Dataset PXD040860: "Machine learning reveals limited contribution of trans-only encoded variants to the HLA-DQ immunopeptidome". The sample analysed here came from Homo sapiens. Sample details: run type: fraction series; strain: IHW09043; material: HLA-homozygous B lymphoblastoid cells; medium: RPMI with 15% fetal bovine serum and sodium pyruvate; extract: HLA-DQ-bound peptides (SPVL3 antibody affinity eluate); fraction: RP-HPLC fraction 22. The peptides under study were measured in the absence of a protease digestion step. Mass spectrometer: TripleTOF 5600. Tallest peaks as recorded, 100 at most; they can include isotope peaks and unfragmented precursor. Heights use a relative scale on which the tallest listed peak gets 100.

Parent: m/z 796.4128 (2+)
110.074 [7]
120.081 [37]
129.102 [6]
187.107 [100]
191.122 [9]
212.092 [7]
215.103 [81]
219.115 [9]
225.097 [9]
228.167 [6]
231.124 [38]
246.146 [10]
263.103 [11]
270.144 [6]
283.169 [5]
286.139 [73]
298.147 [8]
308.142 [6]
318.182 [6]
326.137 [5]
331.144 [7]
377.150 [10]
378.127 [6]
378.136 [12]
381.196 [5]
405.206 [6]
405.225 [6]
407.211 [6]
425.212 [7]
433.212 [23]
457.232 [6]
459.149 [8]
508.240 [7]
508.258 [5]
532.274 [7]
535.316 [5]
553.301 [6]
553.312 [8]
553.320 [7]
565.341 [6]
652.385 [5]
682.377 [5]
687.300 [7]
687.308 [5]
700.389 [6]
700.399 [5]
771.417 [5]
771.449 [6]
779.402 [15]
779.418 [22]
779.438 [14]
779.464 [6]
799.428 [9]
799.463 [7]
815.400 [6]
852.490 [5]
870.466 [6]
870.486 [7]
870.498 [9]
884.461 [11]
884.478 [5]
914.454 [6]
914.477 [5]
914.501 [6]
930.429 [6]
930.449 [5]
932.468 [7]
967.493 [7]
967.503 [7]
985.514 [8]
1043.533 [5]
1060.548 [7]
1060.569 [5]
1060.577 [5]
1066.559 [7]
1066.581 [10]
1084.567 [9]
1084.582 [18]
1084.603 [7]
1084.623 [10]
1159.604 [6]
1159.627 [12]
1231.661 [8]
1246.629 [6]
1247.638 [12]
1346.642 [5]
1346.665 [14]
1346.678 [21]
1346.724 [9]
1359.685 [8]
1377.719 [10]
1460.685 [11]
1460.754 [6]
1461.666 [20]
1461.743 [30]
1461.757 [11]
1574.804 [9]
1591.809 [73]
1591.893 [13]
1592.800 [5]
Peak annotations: imm H (110.074), imm F (120.081), a2 (187.107), b2 (215.103), internal AF (219.115), internal HS (225.097), y2 (246.146), internal FD (263.103), b3 (286.139), internal VAF (318.182), internal HSTV (425.212), b4 (433.212), y4 (508.240), b5 (532.274), b7-H2O (779.418), b8 (884.461), y8-H2O (914.454), b9-H2O (967.503), b9 (985.514), y9-NH3 (1043.533), y9 (1060.548), b10-H2O (1066.559), b10 (1084.582), y10 (1159.604), b11 (1231.661), b12 (1346.678), y12-H2O (1359.685), y12 (1377.719), p (1591.809), p isotope (1592.800)
Sequence: DVAFVKHSTVFDNL 99%
Elemental formula: C73H110N18O22
Monoisotopic mass: 1590.8042 Da
Bond coverage: 9 of 13
Organism: Bos taurus